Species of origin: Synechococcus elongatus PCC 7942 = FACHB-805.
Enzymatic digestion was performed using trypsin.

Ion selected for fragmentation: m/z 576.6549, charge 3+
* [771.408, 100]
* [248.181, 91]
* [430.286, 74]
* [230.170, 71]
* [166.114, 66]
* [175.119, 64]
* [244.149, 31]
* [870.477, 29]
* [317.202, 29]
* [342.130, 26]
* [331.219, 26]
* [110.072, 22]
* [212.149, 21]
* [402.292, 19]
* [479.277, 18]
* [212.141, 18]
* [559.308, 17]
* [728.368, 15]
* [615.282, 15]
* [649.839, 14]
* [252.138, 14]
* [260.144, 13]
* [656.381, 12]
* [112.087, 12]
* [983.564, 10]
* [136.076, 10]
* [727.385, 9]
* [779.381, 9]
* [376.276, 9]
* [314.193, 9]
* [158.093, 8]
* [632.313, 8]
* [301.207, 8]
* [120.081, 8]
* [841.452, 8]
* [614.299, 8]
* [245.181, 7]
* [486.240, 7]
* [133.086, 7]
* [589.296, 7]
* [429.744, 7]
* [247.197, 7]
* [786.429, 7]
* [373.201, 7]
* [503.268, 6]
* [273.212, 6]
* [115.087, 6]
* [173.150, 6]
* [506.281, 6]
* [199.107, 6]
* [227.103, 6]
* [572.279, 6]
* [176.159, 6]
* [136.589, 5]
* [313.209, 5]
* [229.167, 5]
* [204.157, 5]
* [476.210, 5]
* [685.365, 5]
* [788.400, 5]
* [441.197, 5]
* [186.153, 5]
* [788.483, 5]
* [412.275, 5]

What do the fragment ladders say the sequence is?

From precursor m/z 576.6549 and charge 3+, the neutral mass comes to 1726.943 Da.

In the y series, reading runs from the C-terminus and begins at water plus a proton (19.018):
y1 175.119: +156.101 = R
y2 331.219: +156.100 = R
y4 503.268: +172.049 = a gap, perhaps D + G
y5 632.313: +129.045 = E
From the final y ion to the whole peptide (MH+): 1095.64 = an unresolved gap

Beginning at a proton (1.007), read the b ions from the N-terminus:
b1 317.202: +316.195 = S with the terminal +229.16
b2 430.286: +113.084 = L/I
b4 656.381: +226.095 = a gap, perhaps E + P
b5 771.408: +115.027 = D
b6 870.477: +99.069 = V
b7 983.564: +113.087 = L/I

Across the two ladders, b 983.564 to the complement of y 632.313: 113.08 = L/I

From these steps alone: (tmt)-SL[226.095 Da]DVLLE[172.049 Da]RR. L is written for L/I.

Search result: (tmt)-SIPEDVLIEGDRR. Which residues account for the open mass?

226.095 = PE (calculated 226.095)
172.049 = GD (calculated 172.048)
The whole peptide comes to 1726.942 Da, against 1726.943 measured.

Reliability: very high
Annotated peaks:
- 175.119: y1 +R
- 331.219: y2 +R
- 166.114: y2^2
- 503.268: y4 +GD
- 252.138: y4^2
- 632.313: y5 +E
- 373.201: y6^2 +I
- 429.744: y7^2 +L
- 479.277: y8^2 +V
- 649.839: y11^2 +PED
- 317.202: b1 +(tmt)-S
- 430.286: b2 +I
- 656.381: b4 +PE
- 771.408: b5 +D
- 870.477: b6 +V
- 983.564: b7 +L
- 158.093: y1-NH3
- 313.209: y2-H2O
- 314.193: y2-NH3
- 486.240: y4-NH3
- 614.299: y5-H2O
- 615.282: y5-NH3
- 727.385: y6-H2O
- 728.368: y6-NH3
- 841.452: y7-NH3
- 412.275: b2-H2O
- 402.292: a2
- 199.107: PE-CO internal
- 227.103: PE internal
- 342.130: PED internal
- 441.197: PEDV internal
- 112.087: imm R-NH3
- 230.170: tag ion